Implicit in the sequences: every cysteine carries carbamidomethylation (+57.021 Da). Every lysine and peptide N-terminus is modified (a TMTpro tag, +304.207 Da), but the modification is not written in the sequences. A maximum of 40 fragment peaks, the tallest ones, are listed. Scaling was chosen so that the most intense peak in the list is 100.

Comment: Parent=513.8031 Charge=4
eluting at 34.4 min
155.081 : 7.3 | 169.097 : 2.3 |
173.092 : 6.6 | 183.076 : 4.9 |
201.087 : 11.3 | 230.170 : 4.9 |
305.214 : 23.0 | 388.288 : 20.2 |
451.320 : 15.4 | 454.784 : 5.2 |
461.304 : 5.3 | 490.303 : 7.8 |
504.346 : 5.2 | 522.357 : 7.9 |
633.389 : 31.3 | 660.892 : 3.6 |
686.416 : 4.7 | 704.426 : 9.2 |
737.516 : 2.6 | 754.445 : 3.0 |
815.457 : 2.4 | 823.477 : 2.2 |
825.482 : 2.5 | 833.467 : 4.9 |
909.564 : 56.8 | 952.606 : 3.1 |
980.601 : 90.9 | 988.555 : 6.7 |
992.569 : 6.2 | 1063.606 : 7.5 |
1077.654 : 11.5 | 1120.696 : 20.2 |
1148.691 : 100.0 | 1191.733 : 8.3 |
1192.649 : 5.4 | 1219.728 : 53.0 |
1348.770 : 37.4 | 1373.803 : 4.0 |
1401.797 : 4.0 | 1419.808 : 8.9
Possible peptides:
* KGDAPAAEAE[-18.0106]AK	90%
Elemental formula: C72[13C]21H153N17[15N]6O27 | Theoretical neutral mass: 2051.1833 Da | Intensity explained: 86% | Bonds covered: 10 of 11 | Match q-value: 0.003 | Protein match: Neuromodulin (Gap43, P07936) | Precursor neutral mass: 2051.183 Da | Order taken from the database: G2-D3
Annotated peaks:
155.081 : 7.3 (internal AE[-18.0106]-CO) | 169.097 : 2.3 (internal AP) |
173.092 : 6.6 (internal AE-CO) | 183.076 : 4.9 (internal AE[-18.0106]) |
201.087 : 11.3 (internal AE) | 230.170 : 4.9 (n/a) |
305.214 : 23.0 (whole tag) | 388.288 : 20.2 (n/a) |
451.320 : 15.4 (y1) | 454.784 : 5.2 (n/a) |
461.304 : 5.3 (n/a) | 490.303 : 7.8 (n/a) |
504.346 : 5.2 (y2-H2O) | 522.357 : 7.9 (y2) |
633.389 : 31.3 (y3) | 660.892 : 3.6 (n/a) |
686.416 : 4.7 (y4-H2O) | 704.426 : 9.2 (y4) |
737.516 : 2.6 (b1) | 754.445 : 3.0 (n/a) |
815.457 : 2.4 (y5-H2O) | 823.477 : 2.2 (n/a) |
825.482 : 2.5 (n/a) | 833.467 : 4.9 (y5) |
909.564 : 56.8 (b3) | 952.606 : 3.1 (a4) |
980.601 : 90.9 (b4) | 988.555 : 6.7 (n/a) |
992.569 : 6.2 (n/a) | 1063.606 : 7.5 (n/a) |
1077.654 : 11.5 (b5) | 1120.696 : 20.2 (a6) |
1148.691 : 100.0 (b6) | 1191.733 : 8.3 (a7) |
1192.649 : 5.4 (n/a) | 1219.728 : 53.0 (b7) |
1348.770 : 37.4 (b8) | 1373.803 : 4.0 (n/a) |
1401.797 : 4.0 (b9-H2O) | 1419.808 : 8.9 (b9)

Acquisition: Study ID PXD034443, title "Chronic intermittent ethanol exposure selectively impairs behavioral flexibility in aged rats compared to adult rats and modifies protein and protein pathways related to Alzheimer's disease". Material from Rattus norvegicus was analysed. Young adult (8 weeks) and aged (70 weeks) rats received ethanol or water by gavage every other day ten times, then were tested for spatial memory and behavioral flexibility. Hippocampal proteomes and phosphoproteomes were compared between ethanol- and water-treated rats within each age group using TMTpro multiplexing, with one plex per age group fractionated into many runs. Sample conditions: material: hippocampus; time: young adult (8 weeks old at start); tmt mix: ethanol gavage and water gavage rats; fraction: 24. Peptides were generated by digestion with trypsin. Mass spectrometer used: Q Exactive HF.